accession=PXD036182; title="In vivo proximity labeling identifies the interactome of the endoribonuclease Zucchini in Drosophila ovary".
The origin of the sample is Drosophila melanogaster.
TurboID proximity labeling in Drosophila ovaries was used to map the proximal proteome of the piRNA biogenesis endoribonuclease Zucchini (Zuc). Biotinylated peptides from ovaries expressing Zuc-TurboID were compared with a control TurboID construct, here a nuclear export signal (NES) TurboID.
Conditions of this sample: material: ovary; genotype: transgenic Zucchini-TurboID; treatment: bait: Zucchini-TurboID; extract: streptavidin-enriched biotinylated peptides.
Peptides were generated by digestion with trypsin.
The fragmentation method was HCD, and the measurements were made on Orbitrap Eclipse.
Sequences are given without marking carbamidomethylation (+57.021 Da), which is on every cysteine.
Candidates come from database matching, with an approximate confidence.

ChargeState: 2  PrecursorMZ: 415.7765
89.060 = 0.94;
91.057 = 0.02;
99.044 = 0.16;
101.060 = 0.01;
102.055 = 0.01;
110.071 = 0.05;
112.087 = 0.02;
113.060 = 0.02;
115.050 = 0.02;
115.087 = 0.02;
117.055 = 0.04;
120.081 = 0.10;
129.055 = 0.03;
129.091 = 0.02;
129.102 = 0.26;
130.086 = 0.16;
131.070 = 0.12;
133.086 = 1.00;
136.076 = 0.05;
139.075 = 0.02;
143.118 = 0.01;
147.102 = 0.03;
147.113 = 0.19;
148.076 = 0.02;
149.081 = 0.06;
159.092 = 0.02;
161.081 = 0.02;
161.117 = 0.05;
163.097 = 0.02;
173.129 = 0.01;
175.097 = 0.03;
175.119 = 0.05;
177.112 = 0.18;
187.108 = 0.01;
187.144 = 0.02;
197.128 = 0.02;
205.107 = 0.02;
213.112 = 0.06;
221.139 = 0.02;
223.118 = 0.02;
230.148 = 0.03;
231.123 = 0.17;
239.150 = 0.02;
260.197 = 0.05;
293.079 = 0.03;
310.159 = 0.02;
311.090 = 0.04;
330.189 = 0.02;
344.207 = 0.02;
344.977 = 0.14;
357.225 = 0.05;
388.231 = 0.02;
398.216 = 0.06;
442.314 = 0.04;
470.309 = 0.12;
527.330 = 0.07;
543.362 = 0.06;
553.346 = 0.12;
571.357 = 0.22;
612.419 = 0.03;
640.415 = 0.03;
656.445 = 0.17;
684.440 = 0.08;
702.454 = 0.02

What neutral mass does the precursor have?
829.538 Da, which is the difference m/z − 1.00728 multiplied by 2.

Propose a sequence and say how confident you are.
RVTITLK, 0.85

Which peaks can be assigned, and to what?
129.102: y1-H2O
571.357: b5
147.113: y1
656.445: a6
130.086: y1-NH3
470.309: b4
553.346: b5-H2O
684.440: b6
543.362: a5
357.225: b3
260.197: y2
442.314: a4
112.087: imm(R-NH3)
239.150: b2-NH3

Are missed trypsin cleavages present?
1; cleavage was missed after R1.